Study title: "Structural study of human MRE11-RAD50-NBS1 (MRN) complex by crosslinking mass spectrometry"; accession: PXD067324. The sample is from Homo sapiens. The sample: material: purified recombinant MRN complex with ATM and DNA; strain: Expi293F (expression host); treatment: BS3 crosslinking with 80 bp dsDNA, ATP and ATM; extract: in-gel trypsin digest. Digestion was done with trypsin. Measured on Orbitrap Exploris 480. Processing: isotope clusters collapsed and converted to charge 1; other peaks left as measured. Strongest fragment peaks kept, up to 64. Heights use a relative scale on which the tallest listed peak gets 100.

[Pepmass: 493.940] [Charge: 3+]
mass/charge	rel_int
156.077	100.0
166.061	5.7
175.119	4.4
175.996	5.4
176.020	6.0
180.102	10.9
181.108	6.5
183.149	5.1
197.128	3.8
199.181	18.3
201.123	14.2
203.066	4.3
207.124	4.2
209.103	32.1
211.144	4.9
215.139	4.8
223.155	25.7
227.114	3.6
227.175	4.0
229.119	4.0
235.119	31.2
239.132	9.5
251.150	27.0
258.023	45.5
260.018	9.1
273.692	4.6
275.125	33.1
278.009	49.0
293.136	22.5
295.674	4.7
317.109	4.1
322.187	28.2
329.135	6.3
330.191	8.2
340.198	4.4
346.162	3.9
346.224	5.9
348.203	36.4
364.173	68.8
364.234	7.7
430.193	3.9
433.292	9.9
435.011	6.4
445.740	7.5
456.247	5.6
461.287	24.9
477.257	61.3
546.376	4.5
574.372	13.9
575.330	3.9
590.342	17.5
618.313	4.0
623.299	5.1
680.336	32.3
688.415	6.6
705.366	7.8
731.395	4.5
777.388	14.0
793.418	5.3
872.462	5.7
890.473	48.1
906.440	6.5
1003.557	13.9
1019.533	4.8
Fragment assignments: y1 = 156.077 | y2 = 293.136 | y3 = 364.173 | y4 = 477.257 | y4²⁺ = 239.132 | y5 = 590.342 | y5²⁺ = 295.674 | y6 = 705.366 | y9 = 906.440 | y10 = 1019.533 | y13³⁺ = 456.247 | b2 = 211.144 | b3 = 348.203 | b4 = 461.287 | b5 = 574.372 | b7 = 688.415 | b9 = 890.473 | b9²⁺ = 445.740 | b10 = 1003.557 | y2-H2O = 275.125 | y3-H2O = 346.162 | b3-H2O = 330.191 | b9-H2O = 872.462 | a2 = 183.149 | a4 = 433.292 | a5 = 546.376 | AH-CO internal = 181.108 | II-CO internal = 199.181 | DL-CO internal = 201.123 | SD internal = 203.066 | PH-CO internal = 207.124 | AH internal = 209.103 | HI-CO internal = 223.155 | II internal = 227.175 | DL internal = 229.119 | PH internal = 235.119 | HI internal = 251.150 | GGSD internal = 317.109 | IAH internal = 322.187 | HII internal = 364.234 | PHIIGG internal = 575.330
Candidate sequences: {"LPHIIGGSDLIAHH": 0.99}
Modified residues: none; Calculated monoisotopic mass: 1478.7994 Da; Bond coverage: 12 of 13; From protein: Nibrin (NBN, O60934); Species: Homo sapiens; Order taken from the database: none